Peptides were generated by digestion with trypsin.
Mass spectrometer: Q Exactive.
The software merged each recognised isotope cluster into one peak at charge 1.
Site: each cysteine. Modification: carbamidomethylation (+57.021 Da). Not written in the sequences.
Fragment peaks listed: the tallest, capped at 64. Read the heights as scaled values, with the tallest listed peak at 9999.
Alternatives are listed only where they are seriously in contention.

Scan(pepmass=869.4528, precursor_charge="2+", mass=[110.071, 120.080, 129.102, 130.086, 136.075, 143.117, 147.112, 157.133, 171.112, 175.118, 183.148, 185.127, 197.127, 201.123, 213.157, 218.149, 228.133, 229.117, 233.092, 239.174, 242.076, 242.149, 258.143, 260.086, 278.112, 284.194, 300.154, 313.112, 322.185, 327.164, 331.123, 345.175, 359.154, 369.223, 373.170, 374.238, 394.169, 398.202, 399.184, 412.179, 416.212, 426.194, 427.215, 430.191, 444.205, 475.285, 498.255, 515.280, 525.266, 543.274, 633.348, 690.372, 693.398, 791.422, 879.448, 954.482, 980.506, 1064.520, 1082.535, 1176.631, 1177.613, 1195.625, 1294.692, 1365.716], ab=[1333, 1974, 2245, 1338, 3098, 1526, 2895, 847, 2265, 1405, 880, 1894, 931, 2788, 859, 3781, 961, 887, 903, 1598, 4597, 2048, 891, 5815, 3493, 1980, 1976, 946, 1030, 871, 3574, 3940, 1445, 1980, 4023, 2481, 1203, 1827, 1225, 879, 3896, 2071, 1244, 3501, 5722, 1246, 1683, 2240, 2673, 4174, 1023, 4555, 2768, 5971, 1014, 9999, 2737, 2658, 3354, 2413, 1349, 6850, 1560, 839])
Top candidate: GSDIAVLQYTGGTTGVAK
Confidence in the match: 0.99
Mods: none | Molecular formula: C75H124N20O27 | Theoretical neutral mass: 1736.8945 Da | Precursor mass error: -2.0 ppm | Intensity explained: 70% | Neutral mass: 1736.891 Da | Residues the ladder does not order: G1-D3, G12-T13, G15-V16
Fragment matches:
954.482  y10
1195.625  y12
791.422  y9
260.086  b3
444.205  b5
242.076  b3-H2O
690.372  y8
543.274  b6
373.170  b4
345.175  a4
416.212  a5
218.149  y2
1082.535  y11
136.075  imm. Y
147.112  y1
201.123  y2-NH3
525.266  b6-H2O
374.238  y4
171.112  AV internal
129.102  y1-H2O
515.280  a6
426.194  b5-H2O
242.149  LQ internal
284.194  IAV internal
300.154  DIA internal
185.127  IA internal
1294.692  y13
143.117  AV-CO internal
1177.613  y12-H2O
130.086  y1-NH3
475.285  y5
633.348  y7
228.133  GVA internal
258.143  TGV internal
229.117  DI internal
213.157  VL internal
157.133  IA-CO internal